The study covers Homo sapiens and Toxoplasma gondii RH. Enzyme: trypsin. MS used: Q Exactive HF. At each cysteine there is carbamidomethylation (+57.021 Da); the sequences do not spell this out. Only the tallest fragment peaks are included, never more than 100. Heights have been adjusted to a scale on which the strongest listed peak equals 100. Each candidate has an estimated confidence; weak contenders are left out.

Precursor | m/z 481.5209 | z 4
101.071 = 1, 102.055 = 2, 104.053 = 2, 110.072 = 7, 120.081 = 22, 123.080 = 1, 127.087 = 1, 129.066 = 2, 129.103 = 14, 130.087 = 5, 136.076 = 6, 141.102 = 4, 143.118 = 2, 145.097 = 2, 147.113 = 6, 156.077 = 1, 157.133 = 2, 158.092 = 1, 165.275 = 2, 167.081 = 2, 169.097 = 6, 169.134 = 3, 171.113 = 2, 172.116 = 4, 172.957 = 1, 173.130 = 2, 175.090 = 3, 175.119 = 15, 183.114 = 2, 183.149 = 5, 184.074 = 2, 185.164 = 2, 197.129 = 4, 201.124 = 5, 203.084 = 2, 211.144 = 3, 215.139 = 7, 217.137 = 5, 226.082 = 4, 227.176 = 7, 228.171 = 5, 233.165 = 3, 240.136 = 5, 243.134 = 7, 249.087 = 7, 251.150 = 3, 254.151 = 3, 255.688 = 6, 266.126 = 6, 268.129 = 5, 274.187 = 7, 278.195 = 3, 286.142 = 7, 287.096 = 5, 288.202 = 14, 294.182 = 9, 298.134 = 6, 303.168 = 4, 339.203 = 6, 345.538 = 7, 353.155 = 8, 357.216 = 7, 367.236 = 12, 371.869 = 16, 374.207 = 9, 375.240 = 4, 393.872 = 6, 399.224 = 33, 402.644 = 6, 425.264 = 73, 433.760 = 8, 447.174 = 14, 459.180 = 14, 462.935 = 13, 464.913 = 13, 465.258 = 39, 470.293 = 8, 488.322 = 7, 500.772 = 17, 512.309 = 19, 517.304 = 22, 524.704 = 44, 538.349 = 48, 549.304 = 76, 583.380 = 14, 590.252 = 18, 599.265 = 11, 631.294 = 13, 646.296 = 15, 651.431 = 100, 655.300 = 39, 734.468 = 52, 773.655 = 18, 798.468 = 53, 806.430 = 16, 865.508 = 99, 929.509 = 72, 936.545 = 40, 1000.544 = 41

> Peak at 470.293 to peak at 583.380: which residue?
It works out to 113.087, which fits leucine or isoleucine (L/I) (residue mass 113.084).

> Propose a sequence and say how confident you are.
  VKELLENPAMM(ox)LLHLR, probability 98%

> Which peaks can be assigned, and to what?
{"Imm-E": 102.055, "Imm-M": 104.053, "Imm-H": 110.072, "int PA-CO": 141.102, "y1-NH3+": 158.092, "int PA": 169.097, "int AM-CO": 175.090, "y1+": 175.119, "int AM": 203.084, "b2-NH3+": 211.144, "int EL-CO": 215.139, "int LL": 227.176, "b2+": 228.171, "int EL": 243.134, "int LH": 251.150, "y2+": 288.202, "b3-H2O+": 339.203, "b3+": 357.216, "y3+": 425.264, "int PAMM(ox)": 447.174, "y7++": 465.258, "b4+": 470.293, "y8++": 500.772, "y9-CH4SO++": 517.304, "y4+": 538.349, "y9++": 549.304, "b5+": 583.380, "y5+": 651.431, "y6-CH4SO+": 734.468, "y6+": 798.468, "y7-CH4SO+": 865.508, "y7+": 929.509, "y8-CH4SO+": 936.545, "y8+": 1000.544}